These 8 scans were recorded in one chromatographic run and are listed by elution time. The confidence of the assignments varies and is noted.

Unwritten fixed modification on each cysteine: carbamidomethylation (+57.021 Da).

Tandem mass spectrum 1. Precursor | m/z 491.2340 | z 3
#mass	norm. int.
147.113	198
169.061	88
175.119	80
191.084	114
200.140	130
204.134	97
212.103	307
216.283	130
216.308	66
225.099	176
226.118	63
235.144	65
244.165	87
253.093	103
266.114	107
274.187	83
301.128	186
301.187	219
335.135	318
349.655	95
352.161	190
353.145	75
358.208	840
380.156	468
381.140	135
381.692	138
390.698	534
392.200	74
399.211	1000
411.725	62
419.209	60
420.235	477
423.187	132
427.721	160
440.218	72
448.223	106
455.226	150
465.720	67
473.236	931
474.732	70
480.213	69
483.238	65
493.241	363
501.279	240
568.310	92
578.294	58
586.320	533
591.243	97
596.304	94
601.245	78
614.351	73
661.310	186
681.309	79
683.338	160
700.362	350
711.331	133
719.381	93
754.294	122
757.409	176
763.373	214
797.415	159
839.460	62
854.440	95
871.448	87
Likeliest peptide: HDPHNPLCPGATR
Estimated confidence: 90%
PTMs: only the fixed ones | Elemental formula: C61H94N22O19S | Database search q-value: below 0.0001
Fragment assignments:
- 175.119: y1
- 225.099: a2
- 253.093: b2
- 301.128: b5(2+)
- 349.655: b6(2+)
- 501.279: y5
- 601.245: b5
- 661.310: y6
- 871.448: y8

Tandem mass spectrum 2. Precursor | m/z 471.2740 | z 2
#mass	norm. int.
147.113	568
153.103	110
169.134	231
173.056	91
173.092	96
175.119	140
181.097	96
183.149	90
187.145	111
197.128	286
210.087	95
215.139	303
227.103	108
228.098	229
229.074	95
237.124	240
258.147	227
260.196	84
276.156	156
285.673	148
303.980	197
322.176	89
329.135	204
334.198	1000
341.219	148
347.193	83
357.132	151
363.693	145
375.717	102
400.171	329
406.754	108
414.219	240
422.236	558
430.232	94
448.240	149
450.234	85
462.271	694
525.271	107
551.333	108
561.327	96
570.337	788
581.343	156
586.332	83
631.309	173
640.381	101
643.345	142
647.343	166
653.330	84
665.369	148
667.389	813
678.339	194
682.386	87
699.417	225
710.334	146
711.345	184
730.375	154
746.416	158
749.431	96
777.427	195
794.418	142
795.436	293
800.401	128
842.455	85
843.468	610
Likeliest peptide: ELLRGPEK
Estimated confidence: 99%
PTMs: none | Elemental formula: C41H72N12O13 | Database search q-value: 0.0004
Fragment assignments:
- 147.113: y1
- 215.139: a2
- 258.147: y2-H2O
- 276.156: y2
- 406.754: y7(2+)
- 430.232: y4
- 462.271: p-H2O(2+)
- 551.333: b5-H2O
- 586.332: y5
- 682.386: y6-NH3
- 699.417: y6
- 777.427: b7-H2O
- 795.436: b7

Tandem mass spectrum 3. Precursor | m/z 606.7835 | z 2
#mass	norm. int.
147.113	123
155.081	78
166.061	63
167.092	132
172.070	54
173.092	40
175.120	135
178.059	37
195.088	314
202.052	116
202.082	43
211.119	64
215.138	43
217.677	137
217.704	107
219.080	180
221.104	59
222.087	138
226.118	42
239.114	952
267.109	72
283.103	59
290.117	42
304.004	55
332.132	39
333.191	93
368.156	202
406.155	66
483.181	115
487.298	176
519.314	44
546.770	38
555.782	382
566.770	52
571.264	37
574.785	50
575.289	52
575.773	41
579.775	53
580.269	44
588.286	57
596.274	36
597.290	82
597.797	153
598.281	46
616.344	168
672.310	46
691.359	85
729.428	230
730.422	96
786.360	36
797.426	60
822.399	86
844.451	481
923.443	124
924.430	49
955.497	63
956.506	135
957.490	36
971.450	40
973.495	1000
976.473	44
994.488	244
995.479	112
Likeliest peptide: AM[Oxidation]ATMGDTLASK
Estimated confidence: 90%
PTMs: oxidation on M2 | Elemental formula: C48H85N13O19S2 | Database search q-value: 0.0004
Fragment assignments:
- 147.113: y1
- 155.081: b2-CH4SO
- 219.080: b2
- 226.118: b3-CH4SO
- 290.117: b3
- 519.314: y5
- 571.264: y11(2+)
- 574.785: p-CH4SO(2+)
- 575.289: p-CH4SO(2+) 13C
- 691.359: y7
- 822.399: y8
- 923.443: y9
- 976.473: y10-H2O
- 994.488: y10

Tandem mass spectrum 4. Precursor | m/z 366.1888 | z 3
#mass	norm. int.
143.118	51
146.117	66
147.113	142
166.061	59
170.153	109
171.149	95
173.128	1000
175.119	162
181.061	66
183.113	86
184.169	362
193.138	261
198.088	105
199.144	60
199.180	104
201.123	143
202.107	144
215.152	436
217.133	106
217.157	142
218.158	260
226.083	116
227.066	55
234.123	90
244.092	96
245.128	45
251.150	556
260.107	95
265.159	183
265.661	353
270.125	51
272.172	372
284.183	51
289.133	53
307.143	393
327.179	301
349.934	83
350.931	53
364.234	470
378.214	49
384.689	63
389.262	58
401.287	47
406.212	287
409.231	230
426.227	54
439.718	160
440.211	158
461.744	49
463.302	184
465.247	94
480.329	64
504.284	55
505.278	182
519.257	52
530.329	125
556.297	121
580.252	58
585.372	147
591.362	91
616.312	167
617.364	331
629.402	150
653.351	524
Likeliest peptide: SLQDPFHPR
Estimated confidence: 99%
PTMs: none | Elemental formula: C49H73N15O14 | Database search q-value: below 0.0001
Fragment assignments:
- 173.128: a2
- 175.119: y1
- 183.113: b2-H2O
- 201.123: b2
- 272.172: y2
- 327.179: y5(2+)
- 384.689: y6(2+)
- 409.231: y3
- 439.718: y7-H2O(2+)
- 440.211: y7-NH3(2+)
- 556.297: y4
- 653.351: y5

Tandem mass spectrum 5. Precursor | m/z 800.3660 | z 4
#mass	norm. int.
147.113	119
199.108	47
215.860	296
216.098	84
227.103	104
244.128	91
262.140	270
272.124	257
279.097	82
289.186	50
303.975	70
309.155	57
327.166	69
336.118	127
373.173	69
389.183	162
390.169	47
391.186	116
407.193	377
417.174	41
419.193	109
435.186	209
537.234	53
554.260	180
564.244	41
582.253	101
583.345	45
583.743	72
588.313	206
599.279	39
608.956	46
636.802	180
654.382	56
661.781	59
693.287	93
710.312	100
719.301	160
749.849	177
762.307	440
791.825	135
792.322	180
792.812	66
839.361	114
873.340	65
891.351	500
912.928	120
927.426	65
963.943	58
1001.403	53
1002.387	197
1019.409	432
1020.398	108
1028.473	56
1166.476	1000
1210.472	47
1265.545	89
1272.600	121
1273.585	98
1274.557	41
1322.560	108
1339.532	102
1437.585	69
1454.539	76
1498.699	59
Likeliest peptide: TNSDSALHQSTMTPTQPEPFTGGSQDAHQK
Estimated confidence: 90%
PTMs: none | Elemental formula: C132H204N40O51S | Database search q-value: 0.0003
Fragment assignments:
- 147.113: y1
- 216.098: b2
- 407.193: y7(2+)
- 608.956: y17(3+)
- 636.802: y12(2+)
- 749.849: y14(2+)
- 912.928: y17(2+)
- 927.426: y9
- 1028.473: y10
- 1272.600: y12
- 1498.699: y14

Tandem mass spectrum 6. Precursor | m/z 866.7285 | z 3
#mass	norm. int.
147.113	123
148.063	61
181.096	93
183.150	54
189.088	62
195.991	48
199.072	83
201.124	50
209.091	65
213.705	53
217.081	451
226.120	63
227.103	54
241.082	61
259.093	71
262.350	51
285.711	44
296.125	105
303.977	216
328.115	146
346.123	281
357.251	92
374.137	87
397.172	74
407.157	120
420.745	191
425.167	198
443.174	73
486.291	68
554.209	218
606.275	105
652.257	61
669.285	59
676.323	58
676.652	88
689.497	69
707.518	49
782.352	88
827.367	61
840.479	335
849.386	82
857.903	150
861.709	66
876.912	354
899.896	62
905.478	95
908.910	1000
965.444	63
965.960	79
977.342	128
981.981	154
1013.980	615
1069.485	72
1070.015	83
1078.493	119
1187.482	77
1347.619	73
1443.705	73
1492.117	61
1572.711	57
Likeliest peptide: EPSEEPLPM[Oxidation]ETEEEDPKEEPIK
Estimated confidence: 99%
PTMs: oxidation on M9 | Elemental formula: C110H172N24O46S | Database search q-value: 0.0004
Fragment assignments:
- 147.113: y1
- 189.088: int SE-CO
- 199.072: int SE-H2O
- 209.091: b2-H2O
- 217.081: int SE
- 227.103: b2
- 241.082: int EE-H2O
- 259.093: int EE
- 296.125: b3-H2O
- 328.115: int SEE-H2O
- 346.123: int SEE
- 357.251: y3
- 374.137: int PM[Oxidation]E
- 420.745: y7(2+)
- 425.167: b4-H2O
- 443.174: b4
- 486.291: y4
- 554.209: b5-H2O
- 669.285: b6
- 782.352: b7
- 840.479: y7
- 876.912: y15-CH4SO(2+)
- 899.896: y15-H2O(2+)
- 908.910: y15(2+)
- 965.444: y16(2+)
- 981.981: y17-CH4SO(2+)
- 1013.980: y17(2+)
- 1069.485: y18-H2O(2+)
- 1078.493: y18(2+)
- 1443.705: y12
- 1572.711: y13

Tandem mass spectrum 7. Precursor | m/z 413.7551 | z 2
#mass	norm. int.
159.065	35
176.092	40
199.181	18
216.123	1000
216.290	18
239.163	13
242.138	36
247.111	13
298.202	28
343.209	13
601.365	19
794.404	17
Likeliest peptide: LAAPVDLK
Estimated confidence: 60%
Alternatives: something unlisted 40%
Fragment assignments: nothing assigned

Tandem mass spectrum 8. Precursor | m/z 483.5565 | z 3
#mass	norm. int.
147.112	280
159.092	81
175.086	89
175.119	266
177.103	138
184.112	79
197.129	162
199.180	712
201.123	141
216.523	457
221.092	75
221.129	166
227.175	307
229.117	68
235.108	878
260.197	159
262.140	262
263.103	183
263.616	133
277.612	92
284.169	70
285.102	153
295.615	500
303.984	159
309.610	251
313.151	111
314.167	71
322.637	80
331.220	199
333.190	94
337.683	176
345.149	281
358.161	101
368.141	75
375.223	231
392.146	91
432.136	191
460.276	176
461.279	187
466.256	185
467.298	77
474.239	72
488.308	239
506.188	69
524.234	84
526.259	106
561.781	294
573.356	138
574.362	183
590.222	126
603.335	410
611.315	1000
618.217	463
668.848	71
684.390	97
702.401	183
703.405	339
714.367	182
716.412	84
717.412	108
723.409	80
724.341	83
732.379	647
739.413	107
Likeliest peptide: M[Oxidation]HM[Oxidation]WVEDILDK
Estimated confidence: 99%
PTMs: oxidation on M1 and oxidation on M3 | Elemental formula: C63H97N15O20S2 | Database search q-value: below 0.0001
Fragment assignments:
- 147.112: y1
- 159.092: Imm-W
- 262.140: y2
- 285.102: b2
- 309.610: b4(2+)
- 358.161: int EDI
- 368.141: b3-CH4SO
- 375.223: y3
- 432.136: b3
- 488.308: y4
- 590.222: a4
- 603.335: y5
- 618.217: b4
- 714.367: y6-H2O
- 732.379: y6
Further peaks fit a co-eluting peptide: DFEIAELK/2 at m/z 482.75, with y2 260.197, b2 263.103, b3 392.146, y4 460.276, y5 573.356, y6 702.401

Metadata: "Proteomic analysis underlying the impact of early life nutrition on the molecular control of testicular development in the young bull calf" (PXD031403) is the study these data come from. Sample from Bos taurus. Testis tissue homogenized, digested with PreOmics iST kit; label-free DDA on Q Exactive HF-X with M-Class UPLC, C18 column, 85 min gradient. Proteolysis: trypsin. The peptide ions were fragmented by HCD.